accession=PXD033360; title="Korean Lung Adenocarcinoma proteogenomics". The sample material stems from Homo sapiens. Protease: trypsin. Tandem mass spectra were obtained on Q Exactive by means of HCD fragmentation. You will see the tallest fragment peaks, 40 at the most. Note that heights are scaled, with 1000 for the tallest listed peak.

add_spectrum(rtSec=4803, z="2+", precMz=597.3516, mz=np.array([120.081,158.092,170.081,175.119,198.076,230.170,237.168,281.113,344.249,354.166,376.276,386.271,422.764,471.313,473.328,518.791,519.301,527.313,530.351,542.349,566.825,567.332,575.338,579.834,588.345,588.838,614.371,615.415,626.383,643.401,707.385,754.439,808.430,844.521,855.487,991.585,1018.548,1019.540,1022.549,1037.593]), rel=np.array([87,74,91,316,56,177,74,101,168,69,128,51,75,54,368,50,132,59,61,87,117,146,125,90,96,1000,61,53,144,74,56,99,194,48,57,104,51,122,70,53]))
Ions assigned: y1 +R 175.119; y6 707.385; y7 +T 808.430; b1 +[+229.1629]-R 386.271; b4 +TGV 643.401; y1-NH3 158.092; b3-NH3 527.313; b4-NH3 626.383; b5-NH3 754.439; b6-NH3 855.487; a4 615.415; prec-H2O++ 588.345; prec-NH3++ 588.838; immonium F 120.081; tag ion 230.170
Proposed peptide: [+229.1629]-RTGVQTFR
Probability correct: 95%
Modified residues: a TMT 6/10/11-plex tag on the N-terminus
Molecular formula: C49[13C]4H89N16[15N]O14
Precursor error: +0.6 ppm
Backbone bonds with an ion: 4 of 7
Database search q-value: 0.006
Protein match: Coatomer subunit alpha (COPA, P53621)
Protein's organism: Homo sapiens
Neutral mass: 1192.689 Da
Residues whose order the peaks leave open: G3-V4, Q5-F7